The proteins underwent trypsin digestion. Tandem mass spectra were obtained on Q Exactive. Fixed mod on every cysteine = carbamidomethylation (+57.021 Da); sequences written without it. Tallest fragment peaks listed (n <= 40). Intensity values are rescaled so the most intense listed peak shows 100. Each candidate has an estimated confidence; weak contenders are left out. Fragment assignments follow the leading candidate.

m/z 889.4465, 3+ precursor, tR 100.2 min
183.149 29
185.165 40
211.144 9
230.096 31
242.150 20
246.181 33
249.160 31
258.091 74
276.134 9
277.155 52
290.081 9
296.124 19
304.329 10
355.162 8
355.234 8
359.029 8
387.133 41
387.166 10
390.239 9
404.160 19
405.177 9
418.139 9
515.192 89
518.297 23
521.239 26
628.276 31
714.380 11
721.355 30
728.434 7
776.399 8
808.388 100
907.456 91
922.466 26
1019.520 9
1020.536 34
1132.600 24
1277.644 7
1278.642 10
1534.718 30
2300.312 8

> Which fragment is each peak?
246.181 = y2+ +VK; 521.239 = y4+ +CD; 721.355 = y6+ +SL; 808.388 = y7+ +S; 907.456 = y8+ +V; 1020.536 = y9+ +L; 1277.644 = y11+ +EQ; 1534.718 = y13+ +PC; 277.155 = b2+ +YL; 390.239 = b3+ +L; 518.297 = b4+ +Q; 922.466 = b7+ +FQE; 1019.520 = b8+ +P; 1132.600 = b9+ +I; 776.399 = b6-NH3+; 249.160 = a2+; 183.149 = int(PI-CO); 211.144 = int(PI); 230.096 = int(PC-CO); 242.150 = int(LQ); 258.091 = int(PC); 276.134 = int(QF); 290.081 = int(CE); 355.162 = int(QEP); 355.234 = int(LLQ); 387.133 = int(PCE); 387.166 = int(FQE-H2O); 405.177 = int(FQE); 418.139 = int(CEQ); 515.192 = int(PCEQ); 628.276 = int(PCEQL); 1278.642 = y11+ isotope

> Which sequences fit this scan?
YLLQFQEPIPCEQLVSSLCDVK (0.99)